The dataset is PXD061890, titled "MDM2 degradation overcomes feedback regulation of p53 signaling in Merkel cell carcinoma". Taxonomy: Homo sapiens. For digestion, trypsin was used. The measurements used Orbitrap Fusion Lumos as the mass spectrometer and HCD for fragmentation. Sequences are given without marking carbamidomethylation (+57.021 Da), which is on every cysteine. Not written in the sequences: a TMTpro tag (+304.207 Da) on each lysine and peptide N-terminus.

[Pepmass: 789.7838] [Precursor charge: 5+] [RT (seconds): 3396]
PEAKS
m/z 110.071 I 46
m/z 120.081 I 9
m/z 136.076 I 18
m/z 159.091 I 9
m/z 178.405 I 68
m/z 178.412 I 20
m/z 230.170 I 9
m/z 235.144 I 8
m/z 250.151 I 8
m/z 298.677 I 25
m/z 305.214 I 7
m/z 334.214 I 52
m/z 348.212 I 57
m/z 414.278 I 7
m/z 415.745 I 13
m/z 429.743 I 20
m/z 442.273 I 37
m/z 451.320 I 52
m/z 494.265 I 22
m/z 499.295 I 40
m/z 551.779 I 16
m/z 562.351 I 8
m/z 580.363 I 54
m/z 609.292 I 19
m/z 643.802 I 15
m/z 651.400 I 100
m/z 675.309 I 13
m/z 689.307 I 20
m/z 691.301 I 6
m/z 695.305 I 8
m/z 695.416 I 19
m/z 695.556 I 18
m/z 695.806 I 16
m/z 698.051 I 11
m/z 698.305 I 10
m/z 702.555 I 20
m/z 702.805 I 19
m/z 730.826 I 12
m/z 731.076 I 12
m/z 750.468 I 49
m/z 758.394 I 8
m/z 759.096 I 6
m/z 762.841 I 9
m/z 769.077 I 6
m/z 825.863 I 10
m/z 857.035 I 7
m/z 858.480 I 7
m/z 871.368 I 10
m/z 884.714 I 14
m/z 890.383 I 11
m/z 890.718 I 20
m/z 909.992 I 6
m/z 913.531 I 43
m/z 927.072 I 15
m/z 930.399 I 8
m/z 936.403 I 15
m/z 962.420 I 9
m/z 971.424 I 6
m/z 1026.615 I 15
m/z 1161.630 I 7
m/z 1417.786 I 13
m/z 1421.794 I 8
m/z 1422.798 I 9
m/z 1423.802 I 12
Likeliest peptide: HGPVYEDDCFGCLSWSHSETHLLYVAEK - very high
Error: +0.8 ppm
Matched intensity: 62%
Backbone bonds with an ion: 19 of 27
Source protein: Acylamino-acid-releasing enzyme (APEH, P13798)
Observed mass: 3943.883 Da
Residues whose order the peaks leave open: G11-C12, L13-S14, W15-T20, H21-L22
Fragment matches: [(110.07, "immonium H"), (120.08, "immonium F"), (136.08, "immonium Y"), (159.09, "immonium W"), (250.15, "b2(2+)"), (298.68, "b3(2+)"), (305.21, "tag ion"), (348.21, "b4(2+)"), (414.28, "a1"), (429.74, "b5(2+)"), (442.27, "b1"), (451.32, "y1"), (494.27, "b6(2+)"), (499.30, "b2"), (551.78, "b7(2+)"), (562.35, "y2-H2O"), (580.36, "y2"), (609.29, "b8(2+)"), (651.40, "y3"), (689.31, "b9(2+)"), (695.42, "b4"), (750.47, "y4"), (762.84, "b10(2+)"), (858.48, "b5"), (871.37, "b12(2+)"), (890.38, "b20(3+)"), (890.72, "b20(3+) 13C"), (913.53, "y5"), (962.42, "b14-H2O(2+)"), (971.42, "b14(2+)"), (1026.62, "y6")]